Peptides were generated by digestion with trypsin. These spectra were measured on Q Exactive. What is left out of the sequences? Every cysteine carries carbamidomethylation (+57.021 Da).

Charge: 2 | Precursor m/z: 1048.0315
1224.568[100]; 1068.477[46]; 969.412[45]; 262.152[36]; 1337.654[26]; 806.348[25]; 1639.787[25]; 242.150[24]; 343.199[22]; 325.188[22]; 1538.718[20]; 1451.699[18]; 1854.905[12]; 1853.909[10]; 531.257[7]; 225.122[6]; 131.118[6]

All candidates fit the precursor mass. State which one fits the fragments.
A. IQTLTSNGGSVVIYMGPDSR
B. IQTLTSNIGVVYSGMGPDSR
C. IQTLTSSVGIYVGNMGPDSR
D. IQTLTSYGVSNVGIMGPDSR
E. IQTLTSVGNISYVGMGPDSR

B; IQTLTSNIGVVYSGMGPDSR.

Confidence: 0.99
Fragment annotation: y2 = 262.152, y5 = 531.257, y8 = 806.348, y9 = 969.412, y10 = 1068.477, y12 = 1224.568, y13 = 1337.654, y14 = 1451.699, y15 = 1538.718, y16 = 1639.787, y18 = 1853.909, b2 = 242.150, b3 = 343.199, b2-NH3 = 225.122, b3-H2O = 325.188, y18 13C = 1854.905